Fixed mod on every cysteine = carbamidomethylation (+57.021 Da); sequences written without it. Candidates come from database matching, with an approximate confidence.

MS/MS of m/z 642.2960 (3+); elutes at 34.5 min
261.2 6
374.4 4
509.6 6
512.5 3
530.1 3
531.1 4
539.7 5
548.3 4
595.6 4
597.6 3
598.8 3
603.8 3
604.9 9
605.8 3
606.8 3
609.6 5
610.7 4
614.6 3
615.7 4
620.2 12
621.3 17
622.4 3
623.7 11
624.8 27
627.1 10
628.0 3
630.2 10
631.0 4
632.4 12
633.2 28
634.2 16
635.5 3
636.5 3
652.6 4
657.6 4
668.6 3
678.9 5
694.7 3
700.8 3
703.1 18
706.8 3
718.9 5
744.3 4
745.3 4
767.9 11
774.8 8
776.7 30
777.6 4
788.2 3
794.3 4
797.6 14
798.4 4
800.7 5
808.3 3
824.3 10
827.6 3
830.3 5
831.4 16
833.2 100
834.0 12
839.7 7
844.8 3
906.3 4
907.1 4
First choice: IM[Oxidation]LFTNEDNPHGNDSAK[Label:13C(6)]
Estimated confidence: near certain
Modified residues: oxidation on M2 and a heavy SILAC label on K17; Chemical formula: C74[13C]6H123N23O30S; Intensity explained: 32%; Bonds covered: 5 of 16; From protein: X-ray repair cross-complementing protein 6 (XRCC6, P12956); Protein positions: 166-182; Protein's organism: Homo sapiens; Neutral mass: 1923.866 Da
Peak annotations: 831.4 = y8, 703.1 = y13^2, 776.7 = y14^2, 833.2 = y15^2, 604.9 = y16^3

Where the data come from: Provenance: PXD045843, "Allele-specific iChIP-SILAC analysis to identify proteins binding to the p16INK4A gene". The analysed material came from Homo sapiens. Experimental condition: strain: HCT116; material: cells; treatment: anti-FLAG immunoprecipitation (iChIP of p16INK4A locus). The digest was prepared with trypsin. Instrument: LTQ Orbitrap Velos (fragmentation by CID). Fragment m/z values are accurate only to about 0.5.